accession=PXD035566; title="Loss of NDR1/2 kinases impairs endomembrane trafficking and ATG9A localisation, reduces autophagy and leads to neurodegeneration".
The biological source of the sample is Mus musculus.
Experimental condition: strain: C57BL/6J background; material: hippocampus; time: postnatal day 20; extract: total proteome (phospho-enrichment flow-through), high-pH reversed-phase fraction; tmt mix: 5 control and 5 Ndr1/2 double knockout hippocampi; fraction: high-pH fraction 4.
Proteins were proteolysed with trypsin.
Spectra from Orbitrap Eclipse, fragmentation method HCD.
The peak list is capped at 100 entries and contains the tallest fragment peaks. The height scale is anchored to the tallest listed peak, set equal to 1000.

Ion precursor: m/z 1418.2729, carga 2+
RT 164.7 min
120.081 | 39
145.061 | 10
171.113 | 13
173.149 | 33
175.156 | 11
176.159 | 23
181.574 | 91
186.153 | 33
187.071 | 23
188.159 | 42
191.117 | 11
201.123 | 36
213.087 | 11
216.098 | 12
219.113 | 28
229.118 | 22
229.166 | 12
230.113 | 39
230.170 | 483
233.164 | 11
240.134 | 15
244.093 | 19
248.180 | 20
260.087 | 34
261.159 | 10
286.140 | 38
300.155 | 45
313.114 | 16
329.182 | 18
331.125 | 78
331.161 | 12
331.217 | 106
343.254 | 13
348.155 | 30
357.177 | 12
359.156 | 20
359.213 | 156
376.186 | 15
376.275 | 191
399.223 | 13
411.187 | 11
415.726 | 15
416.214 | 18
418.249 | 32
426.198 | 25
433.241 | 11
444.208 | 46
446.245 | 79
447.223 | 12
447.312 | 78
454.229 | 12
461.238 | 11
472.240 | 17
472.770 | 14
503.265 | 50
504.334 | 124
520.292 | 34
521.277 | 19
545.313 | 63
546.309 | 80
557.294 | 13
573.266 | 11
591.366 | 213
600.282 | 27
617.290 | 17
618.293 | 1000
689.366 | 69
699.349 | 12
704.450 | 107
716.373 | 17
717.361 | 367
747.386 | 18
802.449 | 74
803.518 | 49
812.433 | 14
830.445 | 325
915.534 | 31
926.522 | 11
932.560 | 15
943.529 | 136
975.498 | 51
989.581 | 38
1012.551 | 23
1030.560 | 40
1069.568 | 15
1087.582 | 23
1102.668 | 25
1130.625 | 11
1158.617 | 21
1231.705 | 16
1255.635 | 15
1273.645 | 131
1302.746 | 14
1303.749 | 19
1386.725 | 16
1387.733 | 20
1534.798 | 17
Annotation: [(120.081, "immonium F"), (145.061, "int(SG)"), (171.113, "int(LG)"), (187.071, "int(AD)"), (191.117, "int(FA-28)"), (201.123, "int(LS)"), (216.098, "int(SGA)"), (219.113, "int(FA)"), (229.118, "int(DI)"), (230.170, "whole tag"), (233.164, "int(IF-28)"), (244.093, "int(GAD)"), (260.087, "int(SGD)"), (261.159, "int(IF)"), (286.140, "int(GEV)"), (300.155, "int(ADI)"), (329.182, "int(LSGA)"), (331.125, "int(SGAD)"), (331.217, "a1"), (348.155, "int(FAE)"), (357.177, "int(GADI)"), (359.156, "int(SGDV)"), (359.213, "b1"), (376.186, "int(DIF)"), (376.275, "y1"), (399.223, "int(LGEV)"), (418.249, "a2"), (446.245, "b2"), (447.223, "int(ADIF)"), (447.312, "y2"), (461.238, "int(IFAE)"), (503.265, "b3"), (504.334, "y3"), (591.366, "y4"), (600.282, "b4-18"), (618.293, "b4"), (689.366, "a5"), (699.349, "b5-18"), (704.450, "y5"), (717.361, "b5"), (802.449, "a6"), (803.518, "y6"), (812.433, "b6-18"), (830.445, "b6"), (915.534, "y7-17"), (932.560, "y7"), (943.529, "b7"), (989.581, "y8"), (1012.551, "b8-18"), (1030.560, "b8"), (1069.568, "b9-18"), (1087.582, "b9"), (1102.668, "y9"), (1130.625, "a10"), (1158.617, "b10"), (1231.705, "y10"), (1255.635, "b11-18"), (1273.645, "b11"), (1302.746, "y11"), (1303.749, "y11 M+1"), (1386.725, "b12"), (1387.733, "b12 M+1")]
Suggested sequence: [+229.1629]-ESGDVLLSGADIFAELGEVISGAK[+229.1629] (90%)
Monoisotopic mass: 2834.5319 Da
Precursor error: -0.2 ppm
Stretches of unproven order: none